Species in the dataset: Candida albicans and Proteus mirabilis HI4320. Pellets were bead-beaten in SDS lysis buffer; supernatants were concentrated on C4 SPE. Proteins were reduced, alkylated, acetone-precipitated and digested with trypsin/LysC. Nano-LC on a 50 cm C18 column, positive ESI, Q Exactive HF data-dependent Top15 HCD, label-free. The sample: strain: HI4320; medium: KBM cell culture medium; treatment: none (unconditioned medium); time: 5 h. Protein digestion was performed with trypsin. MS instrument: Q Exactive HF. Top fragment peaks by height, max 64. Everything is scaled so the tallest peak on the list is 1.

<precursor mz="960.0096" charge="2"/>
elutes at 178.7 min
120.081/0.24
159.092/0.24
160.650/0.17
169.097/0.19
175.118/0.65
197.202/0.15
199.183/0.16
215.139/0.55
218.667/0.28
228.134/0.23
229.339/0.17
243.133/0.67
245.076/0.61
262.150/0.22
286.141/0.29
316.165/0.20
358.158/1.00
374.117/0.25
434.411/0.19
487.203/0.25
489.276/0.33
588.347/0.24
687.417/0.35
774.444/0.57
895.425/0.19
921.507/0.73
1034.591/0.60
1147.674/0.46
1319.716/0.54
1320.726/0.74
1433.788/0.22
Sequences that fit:
#1 IEDELGDLLFSVVNLSR: 0.99
PTMs: none; Formula: C85H139N21O29; Calculated monoisotopic mass: 1918.0048 Da; Cleavages seen: 13 of 16; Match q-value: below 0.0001; Source protein: Nucleoside triphosphate pyrophosphohydrolase (mazG, B4EUF4); Taxon: Proteus mirabilis; Order not fixed by the main ion series: I1-E2, G6-D7, N14-L15
Fragment ions:
120.081/0.24 [imm F]
159.092/0.24 [none]
160.650/0.17 [none]
169.097/0.19 [none]
175.118/0.65 [y1+]
197.202/0.15 [none]
199.183/0.16 [none]
215.139/0.55 [a2+]
218.667/0.28 [none]
228.134/0.23 [int(NL)]
229.339/0.17 [none]
243.133/0.67 [b2+]
245.076/0.61 [int(ED)]
262.150/0.22 [y2+]
286.141/0.29 [int(LGD)]
316.165/0.20 [none]
358.158/1.00 [b3+]
374.117/0.25 [int(EDE)]
434.411/0.19 [none]
487.203/0.25 [b4+]
489.276/0.33 [y4+]
588.347/0.24 [y5+]
687.417/0.35 [y6+]
774.444/0.57 [y7+]
895.425/0.19 [none]
921.507/0.73 [y8+]
1034.591/0.60 [y9+]
1147.674/0.46 [y10+]
1319.716/0.54 [y12+]
1320.726/0.74 [y12+ isotope]
1433.788/0.22 [none]